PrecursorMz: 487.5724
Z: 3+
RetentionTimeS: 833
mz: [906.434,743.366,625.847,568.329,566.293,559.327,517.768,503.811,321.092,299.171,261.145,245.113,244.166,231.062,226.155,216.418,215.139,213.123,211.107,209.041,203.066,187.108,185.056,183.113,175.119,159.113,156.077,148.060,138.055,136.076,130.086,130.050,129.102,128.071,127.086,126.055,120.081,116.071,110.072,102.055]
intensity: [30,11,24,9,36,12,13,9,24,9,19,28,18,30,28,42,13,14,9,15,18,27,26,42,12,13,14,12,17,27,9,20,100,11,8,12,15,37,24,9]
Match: DDVPKYEQQNPK
Probability: 0.99
Calculated mass: 1459.6943 Da; Precursor error: +0.7 ppm; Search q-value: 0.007; Precursor neutral mass: 1459.695 Da
Peak annotations: 244.166 y2; 743.366 y6; 906.434 y7; 517.768 y8 2+; 566.293 y9 2+; 231.062 b2; 129.102 y1-H2O; 130.086 y1-NH3; 226.155 y2-H2O; 203.066 a2; 102.055 immonium E; 136.076 immonium Y

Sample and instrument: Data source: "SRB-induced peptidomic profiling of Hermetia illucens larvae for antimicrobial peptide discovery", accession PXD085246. Sampled organism(s): Hermetia illucens. Sample details: material: whole larvae; time: fifth-instar larvae, 24 h after challenge; treatment: untreated control; extract: 8 M urea lysate, ultrafiltration filtrate (peptides). Protease treatment was omitted before the peptides were measured. Instrument and fragmentation method: Q Exactive HF-X, HCD.